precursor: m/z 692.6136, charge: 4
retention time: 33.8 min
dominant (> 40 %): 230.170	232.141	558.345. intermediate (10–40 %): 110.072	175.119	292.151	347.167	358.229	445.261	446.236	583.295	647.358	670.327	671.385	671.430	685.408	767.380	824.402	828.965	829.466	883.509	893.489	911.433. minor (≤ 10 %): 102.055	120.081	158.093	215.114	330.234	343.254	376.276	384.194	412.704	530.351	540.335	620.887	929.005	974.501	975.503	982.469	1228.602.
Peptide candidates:
#1 [+229.1629]-QSLLPDK[+229.1629]EGTEEASGPSHVDGR (confident)
Modifications: a TMT 6/10/11-plex tag on the N-terminus and a TMT 6/10/11-plex tag on K7 | Molecular formula: C111[13C]8H193N31[15N]2O42 | Precursor mass error: +2.3 ppm | Share of listed intensity explained: 90% | Cleavages seen: 18 of 21 | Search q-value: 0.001 | Source protein: Tight junction-associated protein 1 (Tjap1, Q9DCD5) | Observed mass: 2766.425 Da
Marked peaks: y(2)+ = 232.141, intact tag = 230.170, b(3)+ = 558.345, b(4)+ = 671.430, immonium H = 110.072, b(2)+ = 445.261, y(1)+ = 175.119, b(1)+ = 358.229, y(7)+ = 767.380, b(12)++ = 893.489, y(3)+ = 347.167, y(5)+ = 583.295, y(5)++ = 292.151, y(6)+ = 670.327, y(4)+ = 446.236, y(9)+ = 911.433, y(8)+ = 824.402, b(11)++ 13C = 829.466, b(6)+ = 883.509, b(8)++ = 685.408, b(11)++ = 828.965, y(1)-NH3+ = 158.093, y(8)++ = 412.704, a(3)+ = 530.351, immonium E = 102.055, b(3)-H2O+ = 540.335, b(7)++ = 620.887, y(7)++ = 384.194, y(2)-NH3+ = 215.114, a(1)+ = 330.234, y(10)+ = 982.469, b(13)++ = 929.005

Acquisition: The sample was sourced from Mus musculus. Protein cleavage by trypsin. Setup: Q Exactive, HCD.